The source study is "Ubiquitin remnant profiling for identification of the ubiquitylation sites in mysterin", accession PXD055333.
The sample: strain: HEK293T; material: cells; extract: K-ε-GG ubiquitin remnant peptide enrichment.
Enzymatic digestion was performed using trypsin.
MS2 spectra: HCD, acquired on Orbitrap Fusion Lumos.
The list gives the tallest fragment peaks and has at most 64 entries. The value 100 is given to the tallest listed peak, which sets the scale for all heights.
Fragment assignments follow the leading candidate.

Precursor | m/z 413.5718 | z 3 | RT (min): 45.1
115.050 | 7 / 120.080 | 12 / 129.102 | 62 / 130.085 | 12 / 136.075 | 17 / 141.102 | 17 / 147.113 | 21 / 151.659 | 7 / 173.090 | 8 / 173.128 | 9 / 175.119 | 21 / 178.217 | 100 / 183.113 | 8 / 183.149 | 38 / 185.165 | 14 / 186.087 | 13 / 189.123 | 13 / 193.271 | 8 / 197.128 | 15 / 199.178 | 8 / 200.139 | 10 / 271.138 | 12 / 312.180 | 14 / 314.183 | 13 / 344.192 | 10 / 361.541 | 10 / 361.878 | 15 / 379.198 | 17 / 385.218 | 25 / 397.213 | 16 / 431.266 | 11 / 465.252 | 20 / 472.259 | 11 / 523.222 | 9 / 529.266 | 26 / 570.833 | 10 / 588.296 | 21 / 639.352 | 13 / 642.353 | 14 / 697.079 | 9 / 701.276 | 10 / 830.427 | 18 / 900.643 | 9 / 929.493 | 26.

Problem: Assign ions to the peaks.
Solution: 120.080 = imm F | 175.119 = y1+ | 197.128 = b2+ | 312.180 = y2+ | 465.252 = y6++ | 588.296 = y4+ | 830.427 = y5+ | 929.493 = y6+

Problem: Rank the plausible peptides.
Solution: VPIVK[+114.0429]FEHR 0.99

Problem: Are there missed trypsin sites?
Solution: None.

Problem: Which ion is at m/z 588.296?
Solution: The ion at m/z 588.296 is y4+, corresponding to the last 4 residues (FEHR), charge 1+.

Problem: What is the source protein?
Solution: Terminal uridylyltransferase 4 (TUT4, Q5TAX3), residues 1055 to 1063.